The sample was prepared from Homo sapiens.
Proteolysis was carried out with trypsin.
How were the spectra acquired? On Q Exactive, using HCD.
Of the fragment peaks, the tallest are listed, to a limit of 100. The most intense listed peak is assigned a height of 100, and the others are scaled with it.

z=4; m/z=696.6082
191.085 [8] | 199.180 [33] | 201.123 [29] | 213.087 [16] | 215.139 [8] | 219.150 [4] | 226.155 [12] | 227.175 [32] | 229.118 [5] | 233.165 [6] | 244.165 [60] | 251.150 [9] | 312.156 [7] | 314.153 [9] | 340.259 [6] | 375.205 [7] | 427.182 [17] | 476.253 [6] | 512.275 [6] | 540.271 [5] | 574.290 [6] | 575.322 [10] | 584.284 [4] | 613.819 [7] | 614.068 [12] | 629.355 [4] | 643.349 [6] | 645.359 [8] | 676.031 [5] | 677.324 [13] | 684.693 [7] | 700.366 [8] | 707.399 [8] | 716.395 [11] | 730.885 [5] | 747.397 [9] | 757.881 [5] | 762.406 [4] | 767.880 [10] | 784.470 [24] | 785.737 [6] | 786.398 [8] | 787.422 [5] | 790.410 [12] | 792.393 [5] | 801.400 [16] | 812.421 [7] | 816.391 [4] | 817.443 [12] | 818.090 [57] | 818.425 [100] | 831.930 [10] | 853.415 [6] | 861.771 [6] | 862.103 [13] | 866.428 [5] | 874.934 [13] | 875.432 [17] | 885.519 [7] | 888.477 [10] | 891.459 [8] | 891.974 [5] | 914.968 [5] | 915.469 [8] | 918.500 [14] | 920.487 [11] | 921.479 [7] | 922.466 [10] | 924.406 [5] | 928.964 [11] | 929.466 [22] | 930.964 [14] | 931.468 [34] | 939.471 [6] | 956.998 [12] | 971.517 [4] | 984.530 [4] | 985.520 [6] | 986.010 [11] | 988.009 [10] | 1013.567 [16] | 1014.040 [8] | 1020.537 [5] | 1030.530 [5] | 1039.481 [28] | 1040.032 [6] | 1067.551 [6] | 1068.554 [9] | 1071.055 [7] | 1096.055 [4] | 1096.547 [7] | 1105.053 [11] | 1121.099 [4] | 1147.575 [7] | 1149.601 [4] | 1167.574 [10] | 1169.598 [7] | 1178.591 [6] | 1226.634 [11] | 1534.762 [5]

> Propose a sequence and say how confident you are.
ISMPDVDLHLKGPNVKGEYDVTMPK, 99%

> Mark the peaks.
| m/z | ion |
|---|---|
| 201.12 | b2+ |
| 226.16 | y2-H2O+ |
| 244.17 | y2+ |
| 312.16 | int. PDV |
| 314.15 | b3-H2O+ |
| 375.21 | y3+ |
| 427.18 | int. PDVD |
| 476.25 | y4+ |
| 540.27 | int. PDVDL |
| 575.32 | y5+ |
| 584.28 | y10++ |
| 613.82 | y22++++ |
| 614.07 | y22++++ M+1 |
| 676.03 | y18+++ |
| 677.32 | int. PDVDLH |
| 747.40 | y20+++ |
| 767.88 | y14++ |
| 785.74 | y21+++ |
| 818.09 | y22+++ |
| 818.43 | y22+++ M+1 |
| 831.93 | y15++ |
| 853.42 | y7+ |
| 861.77 | y23+++ |
| 862.10 | y23+++ M+1 |
| 888.48 | y16++ |
| 957.00 | y17++ |
| 1039.48 | y9+ |
| 1071.06 | y19++ |
| 1096.06 | b20-H2O++ |
| 1096.55 | b20-NH3++ |
| 1105.05 | b20++ |
| 1167.57 | y10+ |
| 1169.60 | y21-NH3++ |
| 1226.63 | y22++ |
| 1534.76 | y14+ |